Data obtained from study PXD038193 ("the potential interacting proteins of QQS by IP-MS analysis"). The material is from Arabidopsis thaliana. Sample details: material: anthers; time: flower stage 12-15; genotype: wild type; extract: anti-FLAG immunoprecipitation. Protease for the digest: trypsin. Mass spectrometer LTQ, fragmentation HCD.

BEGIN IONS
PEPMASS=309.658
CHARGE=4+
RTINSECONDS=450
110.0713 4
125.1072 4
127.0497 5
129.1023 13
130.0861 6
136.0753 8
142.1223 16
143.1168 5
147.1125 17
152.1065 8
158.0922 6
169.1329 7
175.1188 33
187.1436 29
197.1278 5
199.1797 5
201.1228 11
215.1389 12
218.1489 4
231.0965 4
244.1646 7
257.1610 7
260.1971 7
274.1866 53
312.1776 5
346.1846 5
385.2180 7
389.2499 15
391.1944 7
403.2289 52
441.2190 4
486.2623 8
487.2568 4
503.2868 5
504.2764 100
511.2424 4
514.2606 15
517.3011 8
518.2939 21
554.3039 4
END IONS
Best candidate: LTDQSHIEHR 99%
Modifications: none | Calculated mass: 1234.6054 Da | Bonds covered: 6 of 9 | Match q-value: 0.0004 | Order not shown by the fragments: L1-T2, D3-S5
Peak annotations: y1 = 175.1188; y2 = 312.1776; y3 = 441.2190; y4 = 554.3039; y5^2+ = 346.1846; y8^2+ = 511.2424; b2 = 215.1389; y1-17 = 158.0922; b2-18 = 197.1278; a2 = 187.1436; immonium H = 110.0713